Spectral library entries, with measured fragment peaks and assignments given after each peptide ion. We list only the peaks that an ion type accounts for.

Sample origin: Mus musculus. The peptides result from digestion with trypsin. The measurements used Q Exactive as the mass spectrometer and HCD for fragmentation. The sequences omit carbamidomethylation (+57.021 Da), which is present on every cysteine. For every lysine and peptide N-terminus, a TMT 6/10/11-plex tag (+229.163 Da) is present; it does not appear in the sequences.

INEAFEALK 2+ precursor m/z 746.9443
102.056; 0.02 (imm E)
120.081; 0.25 (imm F)
230.170; 1.00 (whole tag)
315.260; 0.13 (a1)
343.255; 0.15 (b1)
359.248; 0.01 (y1-17)
376.276; 0.35 (y1)
457.298; 0.06 (b2)
489.359; 0.11 (y2)
558.344; 0.02 (a3)
560.396; 0.12 (y3)
586.341; 0.11 (b3)
657.378; 0.10 (b4)
689.438; 0.04 (y4)
804.446; 0.02 (b5)
836.508; 0.01 (y5)
907.547; 0.04 (y6)
933.492; 0.07 (b6)
1004.525; 0.05 (b7)
Posterior probability: 0.99

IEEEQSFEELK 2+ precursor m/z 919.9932
102.055; 0.01 (imm E)
120.081; 0.07 (imm F)
230.170; 1.00 (whole tag)
235.107; 0.01 (int. SF)
241.082; 0.02 (int. EE-18)
258.108; 0.01 (int. EQ)
259.093; 0.01 (int. EE)
277.119; 0.01 (int. FE)
315.260; 0.18 (a1)
343.254; 0.18 (b1)
376.276; 0.36 (y1)
406.158; 0.01 (int. FEE)
444.303; 0.05 (a2)
472.297; 0.22 (b2)
489.361; 0.19 (y2)
573.344; 0.06 (a3)
600.394; 0.04 (y3-18)
601.340; 0.12 (b3)
618.405; 0.10 (y3)
702.385; 0.04 (a4)
730.381; 0.11 (b4)
747.447; 0.04 (y4)
830.448; 0.03 (a5)
858.441; 0.11 (b5)
894.513; 0.06 (y5)
910.989; 0.04 (precursor-18^2)
911.489; 0.04 (precursor-17^2)
917.478; 0.03 (a6)
927.460; 0.04 (b6-18)
945.472; 0.08 (b6)
981.542; 0.07 (y6)
1109.605; 0.03 (y7)
1221.580; 0.05 (b8)
1350.618; 0.06 (b9)
1496.734; 0.01 (y10)
Posterior probability: 0.99